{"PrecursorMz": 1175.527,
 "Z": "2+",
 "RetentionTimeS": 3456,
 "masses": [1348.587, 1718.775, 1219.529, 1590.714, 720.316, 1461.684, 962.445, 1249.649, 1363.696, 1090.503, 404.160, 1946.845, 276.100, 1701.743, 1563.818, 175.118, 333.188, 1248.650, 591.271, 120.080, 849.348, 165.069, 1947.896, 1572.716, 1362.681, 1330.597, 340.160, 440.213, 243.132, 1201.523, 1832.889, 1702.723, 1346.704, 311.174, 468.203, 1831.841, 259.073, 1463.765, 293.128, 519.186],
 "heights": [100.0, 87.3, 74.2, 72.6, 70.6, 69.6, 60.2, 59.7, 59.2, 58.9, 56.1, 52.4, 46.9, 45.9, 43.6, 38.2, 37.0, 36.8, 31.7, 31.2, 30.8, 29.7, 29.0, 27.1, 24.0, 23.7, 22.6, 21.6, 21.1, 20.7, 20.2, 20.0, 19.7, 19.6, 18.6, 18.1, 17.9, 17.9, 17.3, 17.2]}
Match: M[Oxidation]QQN[Deamidated]IQELEEQLEEEESAR - uncertain; M[Oxidation]QQNIQELEEQLEEEESAR picked at isotope +1 - outside chance
Neutral mass: 2349.039 Da
Fragment ions (first sequence): 1348.587 y11, 1718.775 y14, 1219.529 y10, 1590.714 y13, 720.316 y6, 1461.684 y12, 962.445 y8, 1090.503 y9, 404.160 b3, 1946.845 y16, 276.100 b2, 1701.743 y14-NH3, 175.118 y1, 333.188 y3, 591.271 y5, 849.348 y7, 1572.716 y13-H2O, 1330.597 y11-H2O, 340.160 b3-CH4SO, 243.132 int(EL), 1201.523 y10-H2O, 1831.841 y15, 259.073 b2-NH3, 519.186 b4

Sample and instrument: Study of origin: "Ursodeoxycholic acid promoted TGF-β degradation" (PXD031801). Organism(s): Mus musculus. The protein sample was treated with trypsin for digestion. MS2 spectra: HCD, acquired on Orbitrap Fusion Lumos.